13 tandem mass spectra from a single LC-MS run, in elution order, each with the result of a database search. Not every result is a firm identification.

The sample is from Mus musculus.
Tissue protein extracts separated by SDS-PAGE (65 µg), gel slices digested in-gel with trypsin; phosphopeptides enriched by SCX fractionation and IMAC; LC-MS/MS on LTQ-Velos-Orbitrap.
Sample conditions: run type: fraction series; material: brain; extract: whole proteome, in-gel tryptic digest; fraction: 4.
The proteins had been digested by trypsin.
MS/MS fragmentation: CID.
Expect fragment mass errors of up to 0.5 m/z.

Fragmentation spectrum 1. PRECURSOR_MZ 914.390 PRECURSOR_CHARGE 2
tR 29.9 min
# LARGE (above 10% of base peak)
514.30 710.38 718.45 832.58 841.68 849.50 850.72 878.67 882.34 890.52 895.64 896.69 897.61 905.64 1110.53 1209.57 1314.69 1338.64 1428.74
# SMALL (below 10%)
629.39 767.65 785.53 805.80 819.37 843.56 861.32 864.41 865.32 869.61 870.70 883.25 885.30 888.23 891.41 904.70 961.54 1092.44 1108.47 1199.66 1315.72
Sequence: SDSSLETM(ox)ENPGVM(ox)GNK
How sure: very likely
Matched peaks:
| m/z | ion |
|---|---|
| 718.45 | y7 |
| 832.58 | y8 |
| 961.54 | y9 |
| 1108.47 | y10 |
| 1209.57 | y11 |
| 1338.64 | y12 |
| 1110.53 | b10 |
| 849.50 | b8-H2O |
| 1092.44 | b10-H2O |
| 905.64 | precursor-H2O^2+ |

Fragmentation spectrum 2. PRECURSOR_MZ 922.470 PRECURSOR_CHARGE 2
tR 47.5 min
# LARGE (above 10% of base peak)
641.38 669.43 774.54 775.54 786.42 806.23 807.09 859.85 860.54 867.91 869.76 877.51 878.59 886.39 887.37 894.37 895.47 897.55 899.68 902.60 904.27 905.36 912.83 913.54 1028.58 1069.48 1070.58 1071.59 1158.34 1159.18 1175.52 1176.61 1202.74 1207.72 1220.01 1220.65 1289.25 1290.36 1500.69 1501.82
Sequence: SKQPLDFIEGNQNTPR
How sure: very likely
Matched peaks:
| m/z | ion |
|---|---|
| 786.42 | y7 |
| 1028.58 | y9 |
| 1175.52 | y10 |
| 1290.36 | y11 |
| 1500.69 | y13 |
| 669.43 | b6 |
| 641.38 | a6 |
| 913.54 | precursor-H2O^2+ |
| 1176.61 | y10 13C |
| 1501.82 | y13 13C |

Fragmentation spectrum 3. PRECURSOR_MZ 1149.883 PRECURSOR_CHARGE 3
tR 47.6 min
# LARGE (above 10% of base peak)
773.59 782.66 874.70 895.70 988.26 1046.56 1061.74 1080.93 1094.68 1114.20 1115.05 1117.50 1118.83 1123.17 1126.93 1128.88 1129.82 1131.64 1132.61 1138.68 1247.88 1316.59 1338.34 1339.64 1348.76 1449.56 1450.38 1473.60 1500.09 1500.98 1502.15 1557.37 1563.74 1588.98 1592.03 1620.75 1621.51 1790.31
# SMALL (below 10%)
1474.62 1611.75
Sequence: AHGALTSDNSGTTLFGKPEPM(ox)SSAEATPTASEIR
How sure: very likely
Matched peaks:
| m/z | ion |
|---|---|
| 773.59 | y7 |
| 874.70 | y8 |
| 1563.74 | y15 |
| 782.66 | y15^2+ |
| 895.70 | y17^2+ |
| 988.26 | y19^2+ |
| 1247.88 | y24^2+ |
| 1449.56 | y28^2+ |
| 1500.09 | y29^2+ |
| 1592.03 | y31^2+ |
| 1620.75 | y32^2+ |
| 1080.93 | y32^3+ |
| 1338.34 | b27^2+ |
| 1094.68 | b12-H2O |
| 1061.74 | y20^2+ or y31^3+ |

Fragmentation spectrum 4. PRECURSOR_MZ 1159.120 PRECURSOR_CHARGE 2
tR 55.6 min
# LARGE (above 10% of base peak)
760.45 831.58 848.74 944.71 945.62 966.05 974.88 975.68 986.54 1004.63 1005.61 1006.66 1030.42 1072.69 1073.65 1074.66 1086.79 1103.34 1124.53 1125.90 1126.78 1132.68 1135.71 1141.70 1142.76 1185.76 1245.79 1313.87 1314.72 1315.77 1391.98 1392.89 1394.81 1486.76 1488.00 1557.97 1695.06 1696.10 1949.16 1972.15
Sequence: (ac)-AGAQPGVHALQLKPVC(cam)VSDSLK
How sure: very likely
Matched peaks:
| m/z | ion |
|---|---|
| 1004.63 | y9 |
| 1132.68 | y10 |
| 1245.79 | y11 |
| 1557.97 | y14 |
| 1695.06 | y15 |
| 974.88 | y18^2+ |
| 760.45 | b8 |
| 831.58 | b9 |
| 944.71 | b10 |
| 1072.69 | b11 |
| 1185.76 | b12 |
| 1313.87 | b13 |
| 945.62 | b10 13C |
| 1005.61 | y9 13C |
| 1073.65 | b11 13C |
| 1314.72 | b13 13C |
| 1696.10 | y15 13C |

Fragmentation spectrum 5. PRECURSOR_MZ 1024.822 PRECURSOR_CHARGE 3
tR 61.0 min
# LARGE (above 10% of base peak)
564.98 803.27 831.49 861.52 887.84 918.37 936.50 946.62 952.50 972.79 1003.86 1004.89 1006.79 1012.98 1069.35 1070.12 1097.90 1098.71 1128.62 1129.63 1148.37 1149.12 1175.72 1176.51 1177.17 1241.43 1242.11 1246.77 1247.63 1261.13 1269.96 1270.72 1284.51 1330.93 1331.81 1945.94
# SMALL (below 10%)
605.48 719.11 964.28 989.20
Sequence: AFTSQGWTGPPDSQELLEPEAPEPHPVR
How sure: very likely
Matched peaks:
| m/z | ion |
|---|---|
| 605.48 | y5 |
| 831.49 | y7 |
| 1128.62 | y10 |
| 564.98 | y10^2+ |
| 1069.35 | y19^2+ |
| 1097.90 | y20^2+ |
| 1148.37 | y21^2+ |
| 1241.43 | y22^2+ |
| 1269.96 | y23^2+ |
| 952.50 | y26^3+ |
| 936.50 | b9 |
| 972.79 | b18^2+ |
| 861.52 | b8-H2O |
| 918.37 | b9-H2O |
| 964.28 | b18-H2O^2+ |
| 1129.63 | y10 13C |

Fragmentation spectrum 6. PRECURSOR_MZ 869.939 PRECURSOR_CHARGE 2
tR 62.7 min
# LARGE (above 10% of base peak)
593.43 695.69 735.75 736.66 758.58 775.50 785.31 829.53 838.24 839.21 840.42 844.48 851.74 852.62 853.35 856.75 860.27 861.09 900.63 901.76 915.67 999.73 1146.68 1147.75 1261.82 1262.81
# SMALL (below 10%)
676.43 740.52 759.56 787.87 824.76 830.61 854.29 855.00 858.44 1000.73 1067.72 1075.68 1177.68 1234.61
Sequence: SM(ox)DKDFVAATIQAIGR
How sure: very likely
Matched peaks:
| m/z | ion |
|---|---|
| 758.58 | y7 |
| 829.53 | y8 |
| 900.63 | y9 |
| 999.73 | y10 |
| 1146.68 | y11 |
| 1261.82 | y12 |
| 695.69 | y13^2+ |
| 593.43 | b5 |
| 1177.68 | b11-H2O |
| 740.52 | y7-H2O or b6 |
| 830.61 | y8 13C |
| 901.76 | y9 13C |
| 1000.73 | y10 13C |
| 1147.75 | y11 13C |
| 1262.81 | y12 13C |

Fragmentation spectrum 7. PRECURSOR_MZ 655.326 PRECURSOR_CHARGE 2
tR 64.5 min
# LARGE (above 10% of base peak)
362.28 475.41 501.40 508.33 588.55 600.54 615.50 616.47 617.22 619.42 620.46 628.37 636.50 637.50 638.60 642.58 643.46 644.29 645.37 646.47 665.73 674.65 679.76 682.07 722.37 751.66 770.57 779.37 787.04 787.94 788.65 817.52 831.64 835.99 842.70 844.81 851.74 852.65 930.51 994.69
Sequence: EWYDQLLNTK
How sure: near certain
Matched peaks:
| m/z | ion |
|---|---|
| 362.28 | y3 |
| 475.41 | y4 |
| 588.55 | y5 |
| 831.64 | y7 |
| 994.69 | y8 |
| 722.37 | b5 |
| 817.52 | b6-H2O |
| 930.51 | b7-H2O |
| 646.47 | precursor-H2O^2+ |

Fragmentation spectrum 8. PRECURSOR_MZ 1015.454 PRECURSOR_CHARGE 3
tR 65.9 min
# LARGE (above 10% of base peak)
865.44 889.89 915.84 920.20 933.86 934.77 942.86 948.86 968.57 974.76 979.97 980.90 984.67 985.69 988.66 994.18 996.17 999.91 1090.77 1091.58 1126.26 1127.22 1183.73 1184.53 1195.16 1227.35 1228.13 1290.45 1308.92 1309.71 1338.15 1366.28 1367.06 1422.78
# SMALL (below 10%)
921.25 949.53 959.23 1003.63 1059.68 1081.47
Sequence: AEIDYSDAPDEFRDPLM(ox)DTLM(ox)TDPVR
How sure: very likely
Matched peaks:
| m/z | ion |
|---|---|
| 920.20 | y15^2+ |
| 984.67 | y16^2+ |
| 1090.77 | y18^2+ |
| 1126.26 | y19^2+ |
| 1183.73 | y20^2+ |
| 1227.35 | y21^2+ |
| 1308.92 | y22^2+ |
| 1366.28 | y23^2+ |
| 1422.78 | y24^2+ |
| 948.86 | y24^3+ |
| 865.44 | b8 |

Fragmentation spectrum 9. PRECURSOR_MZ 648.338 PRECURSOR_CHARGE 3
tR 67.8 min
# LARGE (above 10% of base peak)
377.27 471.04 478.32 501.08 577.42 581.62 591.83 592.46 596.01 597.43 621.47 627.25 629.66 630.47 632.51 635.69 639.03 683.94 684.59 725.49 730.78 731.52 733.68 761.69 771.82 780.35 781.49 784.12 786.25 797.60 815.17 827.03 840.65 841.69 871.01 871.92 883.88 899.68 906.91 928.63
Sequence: SPLSDAILGEQALAVTDDK
How sure: very likely
Matched peaks:
| m/z | ion |
|---|---|
| 377.27 | y3 |
| 478.32 | y4 |
| 577.42 | y5 |
| 761.69 | y7 |
| 630.47 | y12^2+ |
| 780.35 | y15^2+ |
| 928.63 | y18^2+ |
| 797.60 | b8 |
| 591.83 | b12^2+ |
| 683.94 | b14^2+ |
| 733.68 | b15^2+ |
| 784.12 | b16^2+ |
| 841.69 | b17^2+ |

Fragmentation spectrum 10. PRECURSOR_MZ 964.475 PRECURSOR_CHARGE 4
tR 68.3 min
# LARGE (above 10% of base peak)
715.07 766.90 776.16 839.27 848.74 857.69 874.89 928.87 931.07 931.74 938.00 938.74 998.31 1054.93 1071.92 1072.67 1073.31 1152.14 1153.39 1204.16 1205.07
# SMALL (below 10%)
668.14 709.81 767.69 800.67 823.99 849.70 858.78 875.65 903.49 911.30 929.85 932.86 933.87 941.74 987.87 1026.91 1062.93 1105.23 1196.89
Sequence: THVTLHGAELC(cam)DESYPALLTDIPVGDLHPGEQLEK
How sure: very likely
Matched peaks:
| m/z | ion |
|---|---|
| 823.99 | y15^2+ |
| 931.07 | y17^2+ |
| 987.87 | y18^2+ |
| 1071.92 | y20^2+ |
| 1153.39 | y21^2+ |
| 1196.89 | y22^2+ |
| 668.14 | b12^2+ |
| 776.16 | b14^2+ |
| 857.69 | b15^2+ |
| 941.74 | b17^2+ |
| 998.31 | b18^2+ |
| 1054.93 | b19^2+ |
| 1105.23 | b20^2+ |

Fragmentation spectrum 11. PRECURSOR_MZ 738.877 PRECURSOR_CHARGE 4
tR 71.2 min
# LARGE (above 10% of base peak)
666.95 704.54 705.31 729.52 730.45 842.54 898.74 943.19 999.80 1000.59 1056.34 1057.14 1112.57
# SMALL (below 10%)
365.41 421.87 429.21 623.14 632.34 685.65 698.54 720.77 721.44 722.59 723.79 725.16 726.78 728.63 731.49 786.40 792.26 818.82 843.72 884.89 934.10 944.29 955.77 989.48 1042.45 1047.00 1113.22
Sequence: ADLEPESFRPNLSDPSELLLPDQIEK
How sure: very likely
Matched peaks:
| m/z | ion |
|---|---|
| 632.34 | y5 |
| 729.52 | y6 |
| 365.41 | y6^2+ |
| 842.54 | y7 |
| 421.87 | y7^2+ |
| 429.21 | b4 |
| 786.40 | b14^2+ |
| 943.19 | b17^2+ |
| 999.80 | b18^2+ |
| 1056.34 | b19^2+ |
| 1112.57 | b20^2+ |
| 730.45 | y6 13C |
| 843.72 | y7 13C |

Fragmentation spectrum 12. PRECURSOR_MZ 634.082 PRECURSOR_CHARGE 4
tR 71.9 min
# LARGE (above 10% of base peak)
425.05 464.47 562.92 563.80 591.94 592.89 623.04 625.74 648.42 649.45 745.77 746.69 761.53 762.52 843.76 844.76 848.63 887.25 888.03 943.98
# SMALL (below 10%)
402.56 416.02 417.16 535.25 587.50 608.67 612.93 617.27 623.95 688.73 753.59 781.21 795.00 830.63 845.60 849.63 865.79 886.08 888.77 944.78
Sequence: KDQYLLSPVNC(cam)WYLVLHQTR
How sure: very likely
Matched peaks:
| m/z | ion |
|---|---|
| 608.67 | y9^2+ |
| 688.73 | y10^2+ |
| 745.77 | y11^2+ |
| 795.00 | y12^2+ |
| 843.76 | y13^2+ |
| 562.92 | y13^3+ |
| 887.25 | y14^2+ |
| 591.94 | y14^3+ |
| 943.98 | y15^2+ |
| 535.25 | b4 |
| 648.42 | b5 |
| 761.53 | b6 |
| 425.05 | b7^2+ |
| 830.63 | b7-H2O |
| 848.63 | b7 or y7-H2O |
| 762.52 | b6 13C |

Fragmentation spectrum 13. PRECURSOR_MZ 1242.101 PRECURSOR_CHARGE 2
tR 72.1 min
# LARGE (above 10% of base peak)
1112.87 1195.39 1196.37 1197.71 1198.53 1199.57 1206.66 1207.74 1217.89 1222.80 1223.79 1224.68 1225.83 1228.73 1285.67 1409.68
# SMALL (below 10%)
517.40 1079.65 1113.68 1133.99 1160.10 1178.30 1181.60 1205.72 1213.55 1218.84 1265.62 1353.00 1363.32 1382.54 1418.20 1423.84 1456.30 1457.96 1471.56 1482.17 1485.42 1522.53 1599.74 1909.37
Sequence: LLINADPFNAEPENLEYYTEK
How sure: toss-up
Matched peaks:
| m/z | ion |
|---|---|
| 1285.67 | y10 |
| 1599.74 | y13 |
| 1198.53 | b11 |
| 1181.60 | b11-NH3 |
| 1199.57 | b11 13C |